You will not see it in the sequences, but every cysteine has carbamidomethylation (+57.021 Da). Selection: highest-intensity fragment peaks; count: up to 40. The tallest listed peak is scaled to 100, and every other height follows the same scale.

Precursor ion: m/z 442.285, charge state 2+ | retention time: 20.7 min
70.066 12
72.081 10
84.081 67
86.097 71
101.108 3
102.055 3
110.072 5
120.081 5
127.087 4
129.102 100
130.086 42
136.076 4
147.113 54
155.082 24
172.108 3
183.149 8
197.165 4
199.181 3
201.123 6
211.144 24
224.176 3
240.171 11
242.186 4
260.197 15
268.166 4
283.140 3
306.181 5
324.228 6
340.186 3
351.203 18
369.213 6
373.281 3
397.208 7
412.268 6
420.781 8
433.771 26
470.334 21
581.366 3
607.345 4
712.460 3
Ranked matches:
1. (carb)-KLEPLIK (confidence 0.90)
Elemental formula: C41H74N10O11
Monoisotopic mass: 882.5539 Da
Explained intensity: 80%
Residues whose order the peaks leave open: L2-E3
Labelled peaks: 147.113 [y1], 260.197 [y2], 373.281 [y3], 470.334 [y4], 712.460 [y6], 172.108 [b1], 129.102 [y1-H2O], 130.086 [y1-NH3], 242.186 [y2-H2O], 581.366 [y5-H2O], 268.166 [b2-NH3], 397.208 [b3-NH3], 607.345 [b5-NH3], 433.771 [p-NH3++], 183.149 [internal PL-CO], 211.144 [internal PL], 324.228 [internal PLI], 340.186 [internal LEP], 70.066 [imm. P], 84.081 [imm. K-NH3], 86.097 [imm. L/I], 101.108 [imm. K], 102.055 [imm. E]

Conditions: Proteolysis was carried out with trypsin. Instrument: Q Exactive (fragmentation by HCD).